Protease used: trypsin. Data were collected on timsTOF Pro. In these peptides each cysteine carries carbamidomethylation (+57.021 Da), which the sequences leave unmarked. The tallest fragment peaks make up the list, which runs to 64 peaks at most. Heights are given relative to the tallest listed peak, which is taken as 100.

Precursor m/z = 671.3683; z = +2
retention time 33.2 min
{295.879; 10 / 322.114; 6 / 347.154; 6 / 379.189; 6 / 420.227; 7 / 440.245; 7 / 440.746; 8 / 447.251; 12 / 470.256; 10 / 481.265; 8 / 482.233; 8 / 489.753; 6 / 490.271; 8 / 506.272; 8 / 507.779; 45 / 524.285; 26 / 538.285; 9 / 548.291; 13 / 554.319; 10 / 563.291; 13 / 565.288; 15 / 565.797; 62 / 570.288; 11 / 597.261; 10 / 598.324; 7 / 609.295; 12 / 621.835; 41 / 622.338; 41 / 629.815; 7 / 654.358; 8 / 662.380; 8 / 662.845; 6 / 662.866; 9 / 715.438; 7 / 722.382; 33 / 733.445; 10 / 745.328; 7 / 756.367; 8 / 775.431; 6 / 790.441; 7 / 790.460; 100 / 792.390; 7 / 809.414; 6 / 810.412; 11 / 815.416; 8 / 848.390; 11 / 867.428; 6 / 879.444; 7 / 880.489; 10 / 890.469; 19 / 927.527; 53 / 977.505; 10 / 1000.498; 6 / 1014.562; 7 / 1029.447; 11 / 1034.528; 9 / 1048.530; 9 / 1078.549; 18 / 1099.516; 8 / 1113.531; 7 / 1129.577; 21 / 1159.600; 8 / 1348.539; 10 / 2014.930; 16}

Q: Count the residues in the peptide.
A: 13 amino acid residues.

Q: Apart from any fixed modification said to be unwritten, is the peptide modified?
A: No, none to report.

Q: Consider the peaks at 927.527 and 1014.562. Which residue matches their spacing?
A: The observed gap, 87.035, agrees with the residue mass of serine (S), 87.032.

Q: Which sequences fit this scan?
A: VLDSHGLSVSTVK 0.99

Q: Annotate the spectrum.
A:
y7 733.45
y8 790.46
y9 927.53
y10 1014.56
y10(2+) 507.78
y11 1129.58
y11(2+) 565.29
y12(2+) 621.84
b6 609.30
b7 722.38
b8 809.41
b12(2+) 598.32
y7-H2O 715.44
b9-H2O 890.47
b10-H2O 977.51
b11-H2O 1078.55
p-NH3(2+) 662.87
y12(2+) 13C 622.34

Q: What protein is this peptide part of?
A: Immunoglobulin V-set domain-containing protein (A0A8C7Q7T1, Oncorhynchus mykiss), residues 282 to 294; the same sequence is also encoded elsewhere (other genes: 7).

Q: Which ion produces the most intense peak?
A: The peak at m/z 790.460 is assigned to y8, which represents the last 8 residues (GLSVSTVK), charge 1+.

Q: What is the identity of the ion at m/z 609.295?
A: m/z 609.295 is b6: the first 6 residues (VLDSHG), charge 1+.